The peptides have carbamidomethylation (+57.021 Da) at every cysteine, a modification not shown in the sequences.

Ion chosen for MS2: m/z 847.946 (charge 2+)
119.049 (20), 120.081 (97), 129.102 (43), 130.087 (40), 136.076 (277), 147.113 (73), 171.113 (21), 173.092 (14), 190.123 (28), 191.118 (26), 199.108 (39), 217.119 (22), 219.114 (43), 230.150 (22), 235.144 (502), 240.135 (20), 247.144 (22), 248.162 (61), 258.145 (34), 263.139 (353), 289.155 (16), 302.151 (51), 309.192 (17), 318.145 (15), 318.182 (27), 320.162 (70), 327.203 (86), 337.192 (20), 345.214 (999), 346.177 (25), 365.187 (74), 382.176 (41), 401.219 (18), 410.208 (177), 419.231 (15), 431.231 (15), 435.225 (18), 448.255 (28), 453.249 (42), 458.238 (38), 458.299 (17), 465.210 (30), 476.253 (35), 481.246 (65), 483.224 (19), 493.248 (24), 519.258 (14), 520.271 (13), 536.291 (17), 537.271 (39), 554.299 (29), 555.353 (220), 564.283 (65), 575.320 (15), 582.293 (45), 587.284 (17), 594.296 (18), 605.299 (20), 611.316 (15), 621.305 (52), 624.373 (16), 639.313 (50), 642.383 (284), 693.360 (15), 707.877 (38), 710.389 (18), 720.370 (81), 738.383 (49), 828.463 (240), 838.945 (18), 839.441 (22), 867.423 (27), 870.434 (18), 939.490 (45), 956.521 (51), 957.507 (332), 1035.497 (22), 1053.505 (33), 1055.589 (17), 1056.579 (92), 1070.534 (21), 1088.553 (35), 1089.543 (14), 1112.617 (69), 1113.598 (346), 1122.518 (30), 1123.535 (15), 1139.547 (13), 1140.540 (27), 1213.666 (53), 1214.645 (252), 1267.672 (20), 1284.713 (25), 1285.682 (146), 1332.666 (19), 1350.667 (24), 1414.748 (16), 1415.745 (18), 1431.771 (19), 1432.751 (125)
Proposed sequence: YVFATGVQ[+0.9840]WSPIPTK
Est. probability: 99%
Could also be: none in contention
Modifications: deamidation on Q8 | Explained intensity: 86% | Protein's organism: Homo sapiens
Annotated peaks: immonium F (120.081), y1-H2O (129.102), y1-NH3 (130.087), immonium Y (136.076), y1 (147.113), internal PT-CO (171.113), internal AT (173.092), internal FA-CO (191.118), internal PT (199.108), internal FA (219.114), y2-H2O (230.150), a2 (235.144), internal TGV-H2O (240.135), internal VF (247.144), y2 (248.162), internal TGV (258.145), b2 (263.139), internal FAT-H2O (302.151), internal VFA (318.182), internal FAT (320.162), y3-H2O (327.203), y3 (345.214), b3 (410.208), internal VFAT (419.231), a4 (453.249), y4 (458.299), b4 (481.246), a5 (554.299), y5 (555.353), b5-H2O (564.283), b5 (582.293), a6 (611.316), b6-H2O (621.305), y6-H2O (624.373), b6 (639.313), y6 (642.383), y13-H2O²⁺ (707.877), a7 (710.389), b7-H2O (720.370), b7 (738.383), y7 (828.463), p-H2O²⁺ (838.945), p-H2O²⁺+i (839.441), b8 (867.423), y8-H2O (939.490), y8 (957.507), b9-H2O (1035.497), b9 (1053.505), y9 (1056.579), y10 (1113.598), b10-H2O (1122.518), b10 (1140.540), y11 (1214.645), y12-H2O (1267.672), y12 (1285.682), b12-H2O (1332.666), b12 (1350.667), y13-H2O (1414.748), y13-H2O+i (1415.745), y13 (1432.751)

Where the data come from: The sample material stems from Homo sapiens. The protein sample was treated with trypsin for digestion. The spectra were recorded with HCD fragmentation.